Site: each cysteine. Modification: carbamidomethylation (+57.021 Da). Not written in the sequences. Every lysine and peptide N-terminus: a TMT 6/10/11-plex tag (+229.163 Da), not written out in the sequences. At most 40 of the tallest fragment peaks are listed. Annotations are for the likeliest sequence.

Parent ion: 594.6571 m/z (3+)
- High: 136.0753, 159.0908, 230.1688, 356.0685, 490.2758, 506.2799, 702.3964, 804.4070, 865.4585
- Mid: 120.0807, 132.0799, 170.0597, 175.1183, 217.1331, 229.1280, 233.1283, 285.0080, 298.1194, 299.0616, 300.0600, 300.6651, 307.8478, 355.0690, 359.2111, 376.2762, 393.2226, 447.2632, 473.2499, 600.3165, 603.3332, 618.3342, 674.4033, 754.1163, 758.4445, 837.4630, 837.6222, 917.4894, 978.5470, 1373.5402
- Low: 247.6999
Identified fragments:
m/z 136.0753: imm. Y
m/z 506.2799: b_2
m/z 702.3964: b_4
m/z 159.0908: imm. W
m/z 490.2758: y_4
m/z 804.4070: y_6
m/z 865.4585: b_5
m/z 230.1688: whole tag
m/z 674.4033: a_4
m/z 175.1183: y_1
m/z 359.2111: b_1
m/z 120.0807: imm. F
m/z 618.3342: y_5
m/z 837.4630: a_5
m/z 917.4894: y_7
m/z 603.3332: b_3
m/z 978.5470: b_6
m/z 473.2499: y_4-NH3
m/z 393.2226: y_3
m/z 229.1280: y_2-NH3
Suggested sequence: EFPVYLWQPFAR (very high)
PTMs: only the fixed ones
Calculated mass: 1780.9504 Da
Precursor error: -0.5 ppm
Intensity explained: 74%
Neutral mass: 1780.949 Da

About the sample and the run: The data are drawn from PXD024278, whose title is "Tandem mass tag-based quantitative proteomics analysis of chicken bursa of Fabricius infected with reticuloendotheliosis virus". Sampled organism(s): Gallus gallus. Sample conditions: strain: specific-pathogen-free chicken; material: bursa of Fabricius; fraction: 5. Proteins were proteolysed with trypsin. Spectra from Q Exactive Plus, fragmentation method HCD.